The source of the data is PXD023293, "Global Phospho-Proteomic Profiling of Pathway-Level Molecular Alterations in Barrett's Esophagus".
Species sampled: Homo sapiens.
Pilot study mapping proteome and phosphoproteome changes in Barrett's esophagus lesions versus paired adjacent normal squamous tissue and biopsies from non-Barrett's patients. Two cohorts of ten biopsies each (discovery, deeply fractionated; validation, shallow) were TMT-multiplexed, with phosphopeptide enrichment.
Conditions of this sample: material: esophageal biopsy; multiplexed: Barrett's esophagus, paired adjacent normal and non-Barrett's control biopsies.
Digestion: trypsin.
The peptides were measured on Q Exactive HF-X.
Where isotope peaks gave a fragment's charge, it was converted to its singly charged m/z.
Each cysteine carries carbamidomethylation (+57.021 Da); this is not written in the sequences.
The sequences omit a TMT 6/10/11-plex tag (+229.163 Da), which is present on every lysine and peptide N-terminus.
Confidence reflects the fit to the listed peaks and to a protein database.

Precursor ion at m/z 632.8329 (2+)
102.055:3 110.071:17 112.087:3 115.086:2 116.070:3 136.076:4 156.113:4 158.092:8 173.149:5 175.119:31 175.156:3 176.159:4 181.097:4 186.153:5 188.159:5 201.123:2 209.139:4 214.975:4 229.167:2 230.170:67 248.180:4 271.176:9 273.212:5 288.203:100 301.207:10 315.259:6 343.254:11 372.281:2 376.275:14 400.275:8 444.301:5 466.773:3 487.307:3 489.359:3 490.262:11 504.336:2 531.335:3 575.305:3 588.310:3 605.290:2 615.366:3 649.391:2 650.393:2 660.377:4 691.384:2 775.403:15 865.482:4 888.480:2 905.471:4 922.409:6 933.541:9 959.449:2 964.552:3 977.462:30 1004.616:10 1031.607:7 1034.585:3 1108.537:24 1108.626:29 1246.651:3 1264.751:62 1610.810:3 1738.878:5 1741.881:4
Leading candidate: LTSEDSDLR, 99%
PTMs: only the fixed ones
Chemical formula: C49[13C]4H90N13[15N]O21
Explained intensity: 50%
Backbone bonds with an ion: 7 of 8
Observed mass: 1263.651 Da
Peaks accounted for: 175.119 y1, 288.203 y2, 490.262 y4, 605.290 y5, 922.409 y8, 343.254 b1, 444.301 b2, 531.335 b3, 660.377 b4, 775.403 b5, 977.462 b7, 158.092 y1-NH3, 271.176 y2-NH3, 959.449 b7-H2O, 315.259 a1, 102.055 imm(E), 112.087 imm(R-NH3), 230.170 tag ion